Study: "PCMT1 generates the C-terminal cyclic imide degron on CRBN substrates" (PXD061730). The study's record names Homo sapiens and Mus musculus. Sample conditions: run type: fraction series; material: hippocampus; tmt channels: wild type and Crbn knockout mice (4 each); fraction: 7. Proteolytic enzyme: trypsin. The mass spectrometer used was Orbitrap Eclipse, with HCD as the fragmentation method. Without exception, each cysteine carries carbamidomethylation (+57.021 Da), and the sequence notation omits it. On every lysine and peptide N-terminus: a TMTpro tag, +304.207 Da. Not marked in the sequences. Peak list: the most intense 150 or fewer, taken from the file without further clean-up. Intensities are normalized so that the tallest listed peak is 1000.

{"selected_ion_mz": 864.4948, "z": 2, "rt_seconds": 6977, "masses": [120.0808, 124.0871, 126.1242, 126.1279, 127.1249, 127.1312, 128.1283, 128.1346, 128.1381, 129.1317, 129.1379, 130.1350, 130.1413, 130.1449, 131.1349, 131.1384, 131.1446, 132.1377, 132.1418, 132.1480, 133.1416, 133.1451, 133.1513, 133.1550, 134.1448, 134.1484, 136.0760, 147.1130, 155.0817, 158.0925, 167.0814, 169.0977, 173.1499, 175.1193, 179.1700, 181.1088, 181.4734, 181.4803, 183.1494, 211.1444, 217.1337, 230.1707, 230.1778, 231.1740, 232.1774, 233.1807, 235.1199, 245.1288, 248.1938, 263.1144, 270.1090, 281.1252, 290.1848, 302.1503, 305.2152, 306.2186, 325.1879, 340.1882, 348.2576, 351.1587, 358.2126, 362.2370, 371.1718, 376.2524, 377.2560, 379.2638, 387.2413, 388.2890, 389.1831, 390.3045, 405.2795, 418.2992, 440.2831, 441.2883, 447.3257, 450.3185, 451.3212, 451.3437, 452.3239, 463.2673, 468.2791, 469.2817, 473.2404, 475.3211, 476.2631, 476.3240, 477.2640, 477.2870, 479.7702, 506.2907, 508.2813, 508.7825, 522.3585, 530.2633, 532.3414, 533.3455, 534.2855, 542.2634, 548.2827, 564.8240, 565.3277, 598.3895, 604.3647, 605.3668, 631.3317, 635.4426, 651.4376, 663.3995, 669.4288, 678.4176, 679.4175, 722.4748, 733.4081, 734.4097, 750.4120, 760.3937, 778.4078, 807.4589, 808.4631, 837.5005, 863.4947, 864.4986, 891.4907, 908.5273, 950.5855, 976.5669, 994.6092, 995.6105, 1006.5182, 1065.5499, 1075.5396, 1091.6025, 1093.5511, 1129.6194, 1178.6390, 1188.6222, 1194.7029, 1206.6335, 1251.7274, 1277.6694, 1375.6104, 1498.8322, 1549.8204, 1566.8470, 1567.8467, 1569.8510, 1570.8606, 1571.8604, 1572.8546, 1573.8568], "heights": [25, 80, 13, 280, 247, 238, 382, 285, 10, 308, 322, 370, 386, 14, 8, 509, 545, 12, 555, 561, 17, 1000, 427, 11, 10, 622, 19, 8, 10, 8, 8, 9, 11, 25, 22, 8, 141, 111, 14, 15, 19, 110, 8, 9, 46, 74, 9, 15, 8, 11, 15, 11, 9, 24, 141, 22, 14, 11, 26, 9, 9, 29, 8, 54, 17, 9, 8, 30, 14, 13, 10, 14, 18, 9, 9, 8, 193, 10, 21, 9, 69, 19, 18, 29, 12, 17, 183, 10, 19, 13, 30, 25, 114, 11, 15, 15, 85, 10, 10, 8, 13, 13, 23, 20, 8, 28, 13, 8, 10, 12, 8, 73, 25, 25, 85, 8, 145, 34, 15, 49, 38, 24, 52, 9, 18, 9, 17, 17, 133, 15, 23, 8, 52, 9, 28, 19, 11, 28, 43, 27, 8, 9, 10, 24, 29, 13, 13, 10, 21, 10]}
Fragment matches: 120.0808: F immonium, 126.1242: tag reporter, 126.1279: tag reporter, 127.1249: tag reporter, 127.1312: tag reporter, 128.1283: tag reporter, 128.1346: tag reporter, 128.1381: tag reporter, 129.1317: tag reporter, 129.1379: tag reporter, 130.1350: tag reporter, 130.1413: tag reporter, 130.1449: tag reporter, 131.1349: tag reporter, 131.1384: tag reporter, 131.1446: tag reporter, 132.1377: tag reporter, 132.1418: tag reporter, 132.1480: tag reporter, 133.1416: tag reporter, 133.1451: tag reporter, 133.1513: tag reporter, 133.1550: tag reporter, 134.1448: tag reporter, 134.1484: tag reporter, 155.0817: internal-GP, 217.1337: internal-PF-CO, 245.1288: internal-PF, 270.1090: internal-DGP, 302.1503: internal-GPF, 305.2152: cleaved tag, 306.2186: cleaved tag isotope, 358.2126: internal-PFL, 362.2370: b1, 451.3212: y1, 452.3239: y1 isotope, 473.2404: internal-PFLD, 477.2640: b2, 506.2907: a3, 522.3585: y2, 534.2855: b3, 635.4426: y3, 722.4748: y4, 750.4120: a5, 760.3937: b5-H2O, 778.4078: b5, 837.5005: y5, 863.4947: a6, 864.4986: p 2+, 891.4907: b6, 950.5855: y6, 1006.5182: b7, 1065.5499: a8, 1075.5396: b8-H2O, 1093.5511: b8, 1178.6390: a9, 1188.6222: b9-H2O, 1194.7029: y8, 1206.6335: b9, 1251.7274: y9, 1277.6694: b10
Putative IDs:
- GDGPFLDSLAK	0.50
- GDGPFIDSLAK	0.50
Leucine and isoleucine cannot be told apart here.
Observed mass: 1726.975 Da